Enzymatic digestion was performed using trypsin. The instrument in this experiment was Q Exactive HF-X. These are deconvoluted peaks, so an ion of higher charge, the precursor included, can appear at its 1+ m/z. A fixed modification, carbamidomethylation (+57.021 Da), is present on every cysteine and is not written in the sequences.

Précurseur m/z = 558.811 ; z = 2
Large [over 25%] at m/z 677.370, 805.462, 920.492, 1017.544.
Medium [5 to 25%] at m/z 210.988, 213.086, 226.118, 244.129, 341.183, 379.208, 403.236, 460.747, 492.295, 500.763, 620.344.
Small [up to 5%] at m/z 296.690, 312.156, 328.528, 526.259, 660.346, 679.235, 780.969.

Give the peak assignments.
1017.54 y9 | 677.37 y6 | 920.49 y8 | 805.46 y7 | 213.09 internal PD | 403.24 y7^2+ | 341.18 internal PDK | 379.21 y3 | 492.30 y4 | 244.13 internal DK | 460.75 y8^2+ | 620.34 y5 | 500.76 y9-17^2+ | 312.16 b3 | 526.26 internal PDKGQ | 660.35 y6-17

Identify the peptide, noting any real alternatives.
VPDKGQLGFR - 99%